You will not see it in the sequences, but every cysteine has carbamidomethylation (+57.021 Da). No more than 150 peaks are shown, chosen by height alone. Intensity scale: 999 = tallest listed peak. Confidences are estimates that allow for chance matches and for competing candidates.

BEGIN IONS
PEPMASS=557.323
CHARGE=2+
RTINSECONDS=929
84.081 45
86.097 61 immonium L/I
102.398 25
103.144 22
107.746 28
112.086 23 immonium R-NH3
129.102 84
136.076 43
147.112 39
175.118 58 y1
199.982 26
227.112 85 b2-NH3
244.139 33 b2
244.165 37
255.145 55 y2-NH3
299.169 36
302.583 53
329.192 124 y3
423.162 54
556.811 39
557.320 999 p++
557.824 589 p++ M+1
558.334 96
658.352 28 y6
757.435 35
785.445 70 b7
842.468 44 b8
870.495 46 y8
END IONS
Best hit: SRIVTVEGPR, probability 0.99
Mods: none
Molecular formula: C47H84N16O15
Calculated monoisotopic mass: 1112.6302 Da
Cleavages seen: 5 of 9
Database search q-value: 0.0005
Protein: Large ribosomal subunit protein uL6 alpha-beta domain-containing protein (ASPBRDRAFT_41871, A0A1L9UQW2)
Residues: 22-31
Taxon: Aspergillus brasiliensis
Neutral mass: 1112.631 Da
Residues whose order the peaks leave open: S1-R2, I3-V4, T5-E7

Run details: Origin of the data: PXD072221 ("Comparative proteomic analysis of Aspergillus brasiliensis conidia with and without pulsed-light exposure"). The sample was obtained from Aspergillus brasiliensis CBS 101740. Conditions of this sample: strain: CBS 101740; material: conidia; treatment: untreated control; dose: 0 J/cm2. Proteins were cut into peptides with trypsin. What were the spectra measured on? Q Exactive HF.